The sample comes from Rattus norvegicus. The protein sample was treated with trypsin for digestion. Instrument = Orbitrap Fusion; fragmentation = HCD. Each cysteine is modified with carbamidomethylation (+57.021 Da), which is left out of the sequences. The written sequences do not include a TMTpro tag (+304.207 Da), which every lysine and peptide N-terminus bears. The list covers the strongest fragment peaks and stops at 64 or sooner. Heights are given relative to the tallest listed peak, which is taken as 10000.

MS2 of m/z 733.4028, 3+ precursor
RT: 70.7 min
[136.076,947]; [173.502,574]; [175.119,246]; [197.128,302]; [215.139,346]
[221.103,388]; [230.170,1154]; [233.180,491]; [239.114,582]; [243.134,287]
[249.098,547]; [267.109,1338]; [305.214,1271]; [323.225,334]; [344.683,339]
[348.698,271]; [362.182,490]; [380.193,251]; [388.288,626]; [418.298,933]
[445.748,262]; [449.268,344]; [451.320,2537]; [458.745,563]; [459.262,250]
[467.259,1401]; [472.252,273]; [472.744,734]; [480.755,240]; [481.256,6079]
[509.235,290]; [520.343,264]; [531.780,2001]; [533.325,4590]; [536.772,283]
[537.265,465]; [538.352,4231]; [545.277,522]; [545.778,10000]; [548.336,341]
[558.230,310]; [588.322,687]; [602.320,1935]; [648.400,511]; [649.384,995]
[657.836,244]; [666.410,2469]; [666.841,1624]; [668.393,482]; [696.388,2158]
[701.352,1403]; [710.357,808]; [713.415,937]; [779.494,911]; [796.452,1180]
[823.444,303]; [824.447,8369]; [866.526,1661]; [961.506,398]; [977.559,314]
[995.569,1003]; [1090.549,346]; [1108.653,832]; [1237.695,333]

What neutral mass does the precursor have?
2197.187 Da, found by subtracting 1.00728 from the m/z and multiplying the difference by 3.

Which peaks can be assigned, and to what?
  451.320 y1 +K
  538.352 y2 +S
  666.410 y3 +Q
  779.494 y4 +L
  866.526 y5 +S
  995.569 y6 +E
  1108.653 y7 +I
  1237.695 y8 +E
  418.298 b1 +L
  533.325 b2 +D
  696.388 b3 +Y
  824.447 b4 +Q
  961.506 b5 +H
  481.256 b5^2
  1090.549 b6 +E
  545.778 b6^2
  602.320 b7^2 +I
  666.841 b8^2 +E
  710.357 b9^2 +S
  520.343 y2-18
  648.400 y3-18
  649.384 y3-17
  977.559 y6-18
  472.252 b5-18^2
  472.744 b5-17^2
  536.772 b6-18^2
  537.265 b6-17^2
  657.836 b8-18^2
  701.352 b9-18^2
  668.393 a3
  796.452 a4
  215.139 int EI-28
  239.114 int HE-28
  243.134 int EI
  249.098 int HE-18
  267.109 int HE
  362.182 int HEI-18
  380.193 int HEI
  509.235 int HEIE
  558.230 int YQHE
  136.076 imm. Y
  305.214 intact tag

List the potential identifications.
LDYQHEIESLQSK
How sure: 99%

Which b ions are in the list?
b1, b2, b3, b4, b5, b6, b7, b8 and b9.

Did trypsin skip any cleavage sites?
No site was missed.